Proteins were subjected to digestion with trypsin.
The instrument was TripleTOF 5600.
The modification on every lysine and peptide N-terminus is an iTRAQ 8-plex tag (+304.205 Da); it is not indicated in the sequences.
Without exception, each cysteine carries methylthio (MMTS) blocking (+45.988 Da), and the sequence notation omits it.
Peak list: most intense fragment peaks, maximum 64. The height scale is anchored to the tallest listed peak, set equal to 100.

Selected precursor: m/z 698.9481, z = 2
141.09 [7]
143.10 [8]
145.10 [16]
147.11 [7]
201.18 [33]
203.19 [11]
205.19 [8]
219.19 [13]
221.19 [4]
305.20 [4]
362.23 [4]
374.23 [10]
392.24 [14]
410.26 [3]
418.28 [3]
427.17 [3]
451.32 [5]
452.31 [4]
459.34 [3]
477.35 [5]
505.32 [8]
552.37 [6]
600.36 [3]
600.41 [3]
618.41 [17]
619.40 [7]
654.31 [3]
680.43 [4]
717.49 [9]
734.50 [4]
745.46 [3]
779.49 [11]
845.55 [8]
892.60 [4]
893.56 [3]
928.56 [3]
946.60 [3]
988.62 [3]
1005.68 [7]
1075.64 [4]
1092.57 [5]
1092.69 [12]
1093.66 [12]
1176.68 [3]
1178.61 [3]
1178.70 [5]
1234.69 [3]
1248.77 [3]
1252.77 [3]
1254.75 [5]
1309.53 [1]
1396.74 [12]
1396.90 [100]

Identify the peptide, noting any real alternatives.
SLLVQTK - 0.99

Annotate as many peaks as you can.
451.32 -> y1, 552.37 -> y2, 680.43 -> y3, 779.49 -> y4, 892.60 -> y5, 1005.68 -> y6, 392.24 -> b1, 505.32 -> b2, 618.41 -> b3, 717.49 -> b4, 845.55 -> b5, 946.60 -> b6, 988.62 -> y6-NH3, 600.41 -> b3-H2O, 928.56 -> b6-H2O, 477.35 -> a2, 1396.90 -> precursor

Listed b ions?
b1, b2, b3, b4, b5 and b6.